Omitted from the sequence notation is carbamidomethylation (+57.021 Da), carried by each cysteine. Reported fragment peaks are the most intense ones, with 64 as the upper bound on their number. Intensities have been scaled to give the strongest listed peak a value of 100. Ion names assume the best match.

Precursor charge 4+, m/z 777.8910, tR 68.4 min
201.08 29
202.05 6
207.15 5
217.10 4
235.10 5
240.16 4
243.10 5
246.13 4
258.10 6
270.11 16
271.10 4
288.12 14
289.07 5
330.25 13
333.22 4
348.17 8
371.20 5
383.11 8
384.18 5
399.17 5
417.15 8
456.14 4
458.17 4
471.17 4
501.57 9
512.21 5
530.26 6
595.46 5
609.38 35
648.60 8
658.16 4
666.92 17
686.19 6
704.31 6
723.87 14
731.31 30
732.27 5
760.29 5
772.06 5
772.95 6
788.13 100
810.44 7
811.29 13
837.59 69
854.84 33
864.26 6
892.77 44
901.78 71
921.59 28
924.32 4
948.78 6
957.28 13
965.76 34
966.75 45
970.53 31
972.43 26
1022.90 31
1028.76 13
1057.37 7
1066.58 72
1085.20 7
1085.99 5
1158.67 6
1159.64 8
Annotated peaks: 201.08 b2; 258.10 y2-H2O; 330.25 b3-H2O; 333.22 y3; 348.17 b3; 417.15 b4-H2O; 501.57 y9 2+; 530.26 b5-H2O; 648.60 y17 3+; 666.92 y12 2+; 704.31 y7; 854.84 y22 3+; 864.26 y8; 921.59 y24 3+; 970.53 y25 3+; 972.43 y17 2+; 1028.76 y18 2+; 1085.20 y19 2+; 1158.67 y20 2+
Suggested sequence: SIFSIMNFLLPERDILSMHCSANVGEK
Confidence: 99%
From protein: Phosphoenolpyruvate carboxykinase (ATP) (pckA, P54418)
Species: Bacillus subtilis
Neutral mass: 3107.535 Da
Residues whose order the peaks leave open: S1-I2, S4-I5, M6-N7, P11-I15, L16-M18, S21-V24, G25-K27

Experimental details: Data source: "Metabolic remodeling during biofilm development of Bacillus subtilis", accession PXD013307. The specimen is from Bacillus subtilis subsp. subtilis NCIB 3610 = ATCC 6051 = DSM 10. Conditions of this sample: strain: NCIB 3610; material: pellicle biofilm cells; time: 32 h. Peptides were generated by digestion with trypsin. The fragments were produced by HCD. Expect fragment mass errors of up to 0.5 m/z.